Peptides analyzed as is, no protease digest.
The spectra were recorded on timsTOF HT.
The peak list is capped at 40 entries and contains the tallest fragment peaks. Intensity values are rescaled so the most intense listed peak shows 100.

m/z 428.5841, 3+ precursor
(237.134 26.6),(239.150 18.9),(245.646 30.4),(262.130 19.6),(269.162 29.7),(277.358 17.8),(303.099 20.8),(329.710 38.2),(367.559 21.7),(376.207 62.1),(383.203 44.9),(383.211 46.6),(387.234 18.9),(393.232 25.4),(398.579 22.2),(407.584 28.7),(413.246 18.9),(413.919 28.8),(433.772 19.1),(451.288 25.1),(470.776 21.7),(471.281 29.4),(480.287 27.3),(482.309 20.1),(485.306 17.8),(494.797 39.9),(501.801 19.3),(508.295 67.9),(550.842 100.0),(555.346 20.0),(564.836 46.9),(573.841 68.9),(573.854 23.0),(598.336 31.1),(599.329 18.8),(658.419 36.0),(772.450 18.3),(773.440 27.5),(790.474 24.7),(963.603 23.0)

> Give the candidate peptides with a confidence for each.
HVRPPVSKGGLH (99%)

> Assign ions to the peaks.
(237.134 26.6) b2+,(239.150 18.9) ?,(245.646 30.4) b4++,(262.130 19.6) ?,(269.162 29.7) y2+,(277.358 17.8) ?,(303.099 20.8) ?,(329.710 38.2) ?,(367.559 21.7) ?,(376.207 62.1) b3-NH3+,(383.203 44.9) y4+,(383.211 46.6) ?,(387.234 18.9) ?,(393.232 25.4) b3+,(398.579 22.2) ?,(407.584 28.7) ?,(413.246 18.9) ?,(413.919 28.8) ?,(433.772 19.1) ?,(451.288 25.1) ?,(470.776 21.7) b9-H2O++,(471.281 29.4) ?,(480.287 27.3) ?,(482.309 20.1) ?,(485.306 17.8) ?,(494.797 39.9) ?,(501.801 19.3) ?,(508.295 67.9) b10++,(550.842 100.0) ?,(555.346 20.0) ?,(564.836 46.9) b11++,(573.841 68.9) y11++,(573.854 23.0) ?,(598.336 31.1) y6+,(599.329 18.8) ?,(658.419 36.0) ?,(772.450 18.3) ?,(773.440 27.5) b7+,(790.474 24.7) ?,(963.603 23.0) ?

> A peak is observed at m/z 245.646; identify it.
m/z 245.646 corresponds to b4++, i.e. the first 4 residues (HVRP), charge 2+.